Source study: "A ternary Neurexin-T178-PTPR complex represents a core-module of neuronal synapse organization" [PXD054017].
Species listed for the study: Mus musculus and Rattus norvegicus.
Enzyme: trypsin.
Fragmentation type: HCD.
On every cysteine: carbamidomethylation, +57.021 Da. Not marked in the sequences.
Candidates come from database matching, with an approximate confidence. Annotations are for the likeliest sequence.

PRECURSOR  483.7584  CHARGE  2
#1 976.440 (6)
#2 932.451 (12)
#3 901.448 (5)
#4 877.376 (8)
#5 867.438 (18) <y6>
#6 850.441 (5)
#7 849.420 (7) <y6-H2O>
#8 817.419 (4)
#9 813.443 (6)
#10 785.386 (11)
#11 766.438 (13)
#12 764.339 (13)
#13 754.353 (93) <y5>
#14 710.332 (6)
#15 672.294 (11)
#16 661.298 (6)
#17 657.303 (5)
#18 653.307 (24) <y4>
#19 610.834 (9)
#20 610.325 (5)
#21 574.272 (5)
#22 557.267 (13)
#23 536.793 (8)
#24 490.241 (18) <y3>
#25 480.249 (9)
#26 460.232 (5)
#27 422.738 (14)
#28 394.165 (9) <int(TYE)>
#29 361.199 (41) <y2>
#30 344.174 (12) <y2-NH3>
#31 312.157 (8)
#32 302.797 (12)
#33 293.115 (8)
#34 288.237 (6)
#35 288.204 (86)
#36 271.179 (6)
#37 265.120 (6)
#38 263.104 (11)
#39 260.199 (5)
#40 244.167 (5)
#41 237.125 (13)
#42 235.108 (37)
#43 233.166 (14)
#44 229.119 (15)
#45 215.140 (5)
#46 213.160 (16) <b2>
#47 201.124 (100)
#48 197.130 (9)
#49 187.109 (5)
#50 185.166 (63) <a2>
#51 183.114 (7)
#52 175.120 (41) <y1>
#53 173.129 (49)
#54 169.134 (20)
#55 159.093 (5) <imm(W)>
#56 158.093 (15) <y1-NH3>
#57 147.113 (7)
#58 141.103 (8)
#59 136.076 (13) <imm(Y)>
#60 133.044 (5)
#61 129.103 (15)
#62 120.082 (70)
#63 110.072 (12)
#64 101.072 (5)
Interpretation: VLTYEWR
Chance of being right: 99%
Monoisotopic mass: 965.4971 Da; Error: +5.4 ppm; Cleavages seen: 6 of 6; Order not fixed by the main ion series: none